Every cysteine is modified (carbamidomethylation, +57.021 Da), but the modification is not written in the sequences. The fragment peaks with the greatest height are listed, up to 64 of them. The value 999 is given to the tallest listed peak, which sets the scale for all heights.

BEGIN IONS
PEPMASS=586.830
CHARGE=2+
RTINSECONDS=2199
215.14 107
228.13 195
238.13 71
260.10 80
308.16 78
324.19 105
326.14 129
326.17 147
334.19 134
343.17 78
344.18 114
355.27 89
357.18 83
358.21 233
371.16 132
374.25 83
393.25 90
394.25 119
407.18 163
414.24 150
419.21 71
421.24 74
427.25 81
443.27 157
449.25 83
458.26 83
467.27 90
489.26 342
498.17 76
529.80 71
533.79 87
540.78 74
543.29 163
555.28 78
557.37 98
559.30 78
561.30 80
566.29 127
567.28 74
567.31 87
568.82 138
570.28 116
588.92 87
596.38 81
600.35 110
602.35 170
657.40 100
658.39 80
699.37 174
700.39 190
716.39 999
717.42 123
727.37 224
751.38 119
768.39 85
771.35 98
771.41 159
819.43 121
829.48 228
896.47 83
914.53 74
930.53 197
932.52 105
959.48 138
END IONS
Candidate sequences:
- ELTLNLDQVK - 99%
Formula: C51H89N13O18 | Calculated monoisotopic mass: 1171.6449 Da | Matched intensity: 31% | Bond coverage: 6 of 9 | Taxon: Caulobacter vibrioides | Observed mass: 1171.645 Da | Order not fixed by the main ion series: E1-L2, Q8-K10
Annotation:
716.39  y6
489.26  y4
829.48  y7
930.53  y8
699.37  y6-NH3
602.35  y5
326.17  b3-H2O
344.18  b3
215.14  a2
357.18  internal-LDQ
374.25  y3

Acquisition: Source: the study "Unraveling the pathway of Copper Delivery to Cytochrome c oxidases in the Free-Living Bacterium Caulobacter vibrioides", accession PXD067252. Species: Caulobacter vibrioides NA1000. Experimental condition: strain: NA1000; material: whole cells. The digesting enzyme was trypsin. Acquisition was done on timsTOF Pro.